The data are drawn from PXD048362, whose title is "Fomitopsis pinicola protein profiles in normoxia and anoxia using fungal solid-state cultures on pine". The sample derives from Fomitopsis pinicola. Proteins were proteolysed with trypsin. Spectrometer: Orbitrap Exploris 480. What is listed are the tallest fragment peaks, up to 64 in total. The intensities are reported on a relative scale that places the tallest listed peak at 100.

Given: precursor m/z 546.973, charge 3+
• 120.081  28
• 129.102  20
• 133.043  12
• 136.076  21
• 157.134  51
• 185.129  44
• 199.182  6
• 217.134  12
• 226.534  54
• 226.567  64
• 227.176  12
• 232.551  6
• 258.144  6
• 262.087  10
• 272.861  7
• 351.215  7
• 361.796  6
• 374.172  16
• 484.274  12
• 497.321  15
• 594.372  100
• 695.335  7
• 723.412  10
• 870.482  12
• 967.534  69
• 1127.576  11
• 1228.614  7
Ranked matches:
- LAILTC(cam)PFEPPRPK, possible
- IAILTC(cam)PFEPPRPK, possible
The I/L forms fit the peaks equally well.
Precursor neutral mass: 1637.897 Da
Labelled peaks, taking the likeliest candidate:
m/z 120.081: F immonium
m/z 129.102: y1-H2O
m/z 133.043: C(cam) immonium
m/z 157.134: a2
m/z 185.129: b2
m/z 199.182: internal-IL-CO
m/z 227.176: internal-IL
m/z 262.087: internal-TC(cam)
m/z 351.215: internal-PPR
m/z 374.172: internal-PFE
m/z 484.274: y8++
m/z 497.321: y4
m/z 594.372: y5
m/z 723.412: y6
m/z 870.482: y7
m/z 967.534: y8
m/z 1127.576: y9
m/z 1228.614: y10